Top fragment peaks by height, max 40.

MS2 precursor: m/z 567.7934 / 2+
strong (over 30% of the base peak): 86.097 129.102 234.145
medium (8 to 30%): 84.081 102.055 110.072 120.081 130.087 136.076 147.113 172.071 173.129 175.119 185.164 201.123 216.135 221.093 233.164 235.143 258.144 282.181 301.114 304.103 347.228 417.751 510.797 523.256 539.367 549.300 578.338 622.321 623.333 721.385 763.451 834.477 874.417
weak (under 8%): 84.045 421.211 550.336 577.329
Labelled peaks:
mz,ion
84.045,imm(E-H2O)
84.081,imm(K-NH3)
86.097,imm(L/I)
102.055,imm(E)
129.102,y1-H2O
130.087,y1-NH3
147.113,y1
172.071,b2
301.114,b3
523.256,y5
622.321,y6
721.385,y7
834.477,y8
Best candidate: NGEIVVGSTMK - very strong
Modifications: none
Formula: C47H83N13O17S
Theoretical neutral mass: 1133.5751 Da
Share of listed intensity explained: 46%
Bonds covered: 6 of 10
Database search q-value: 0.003
Neutral mass: 1133.572 Da
Order taken from the database: N1-G2, G7-M10

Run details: Source species: Maribacter sp. MAR_2009_72. Experimental condition: strain: MAR_2009_72 (DSM 29384); material: cells; medium: HaHa_100V with 0.3 g/L casamino acids; treatment: galactose; dose: 2 g/L; time: harvest at OD600 0.25. The proteins had been digested by trypsin. Run on Q Exactive HF, fragmented with HCD.